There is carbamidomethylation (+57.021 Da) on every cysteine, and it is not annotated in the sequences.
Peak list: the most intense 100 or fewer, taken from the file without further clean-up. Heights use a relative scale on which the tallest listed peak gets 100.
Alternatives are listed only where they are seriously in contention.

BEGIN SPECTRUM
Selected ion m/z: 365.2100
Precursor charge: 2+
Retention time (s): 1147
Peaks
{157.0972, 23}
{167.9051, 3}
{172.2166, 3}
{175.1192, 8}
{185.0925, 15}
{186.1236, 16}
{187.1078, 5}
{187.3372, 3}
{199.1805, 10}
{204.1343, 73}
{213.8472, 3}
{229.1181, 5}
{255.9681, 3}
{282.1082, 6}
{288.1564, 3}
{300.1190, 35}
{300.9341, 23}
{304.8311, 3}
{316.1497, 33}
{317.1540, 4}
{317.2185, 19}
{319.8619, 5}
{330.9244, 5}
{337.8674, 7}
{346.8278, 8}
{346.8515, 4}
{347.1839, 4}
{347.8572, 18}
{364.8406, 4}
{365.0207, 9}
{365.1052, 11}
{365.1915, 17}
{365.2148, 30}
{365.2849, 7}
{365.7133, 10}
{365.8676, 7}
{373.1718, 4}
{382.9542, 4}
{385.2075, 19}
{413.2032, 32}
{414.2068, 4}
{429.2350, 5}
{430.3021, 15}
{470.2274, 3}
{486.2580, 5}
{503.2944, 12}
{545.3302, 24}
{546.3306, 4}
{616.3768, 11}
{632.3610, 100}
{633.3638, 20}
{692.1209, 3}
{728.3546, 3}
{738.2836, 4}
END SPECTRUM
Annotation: 204.1343 -> y2 | 317.2185 -> y3 | 430.3021 -> y4 | 545.3302 -> y5 | 632.3610 -> y6 | 185.0925 -> b2 | 300.1190 -> b3 | 413.2032 -> b4 | 186.1236 -> y2-H2O | 187.1078 -> y2-NH3 | 282.1082 -> b3-H2O | 157.0972 -> a2 | 385.2075 -> a4 | 229.1181 -> DL internal | 316.1497 -> SDL internal | 429.2350 -> SDLI internal | 317.1540 -> SDL internal iso1 | 414.2068 -> b4 iso1 | 546.3306 -> y5 iso1 | 633.3638 -> y6 iso1
Possible peptides:
1) PSDLIGK, 95%
Mods: none
Molecular formula: C32H56N8O11
Intensity explained: 64%
Backbone bonds with an ion: 5 of 6

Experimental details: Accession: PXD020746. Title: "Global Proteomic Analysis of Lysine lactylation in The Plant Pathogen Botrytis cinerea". The sample: organism: Botrytis cinerea; strain: B05.10; material: mycelium; genotype: wild type; medium: YEPD; extract: anti-lactyllysine enriched tryptic peptides. Enzyme: trypsin. Precursors were fragmented using HCD; instrument: Q Exactive HF.